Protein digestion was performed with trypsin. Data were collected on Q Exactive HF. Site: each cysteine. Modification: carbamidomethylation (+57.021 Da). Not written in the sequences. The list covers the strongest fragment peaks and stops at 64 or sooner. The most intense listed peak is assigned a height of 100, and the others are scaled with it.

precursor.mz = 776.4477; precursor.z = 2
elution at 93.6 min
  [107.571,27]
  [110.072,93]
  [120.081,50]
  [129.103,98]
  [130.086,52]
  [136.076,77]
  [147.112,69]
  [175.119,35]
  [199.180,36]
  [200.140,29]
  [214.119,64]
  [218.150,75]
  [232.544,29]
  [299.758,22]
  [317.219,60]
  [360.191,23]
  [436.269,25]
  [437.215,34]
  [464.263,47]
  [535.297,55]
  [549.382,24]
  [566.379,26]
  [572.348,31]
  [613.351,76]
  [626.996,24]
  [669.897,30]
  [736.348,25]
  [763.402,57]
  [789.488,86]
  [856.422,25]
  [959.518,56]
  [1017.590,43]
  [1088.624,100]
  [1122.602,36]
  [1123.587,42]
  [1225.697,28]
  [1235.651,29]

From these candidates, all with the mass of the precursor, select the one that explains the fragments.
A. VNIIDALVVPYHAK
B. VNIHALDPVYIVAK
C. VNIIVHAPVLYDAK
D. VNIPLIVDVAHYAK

Which one? B, VNIHALDPVYIVAK.

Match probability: 0.99
Ion assignments: y1 = 147.112, y2 = 218.150, y3 = 317.219, y7 = 789.488, y9 = 1017.590, y10 = 1088.624, y11 = 1225.697, y11(2+) = 613.351, y12(2+) = 669.897, b2 = 214.119, b4 = 464.263, b5 = 535.297, b7 = 763.402, b9 = 959.518, b10 = 1122.602, y1-18 = 129.103, y1-17 = 130.086, y2-18 = 200.140, a4 = 436.269, int(PVY) = 360.191, int(HALD) = 437.215, int(PVYIV) = 572.348, imm(H) = 110.072, imm(Y) = 136.076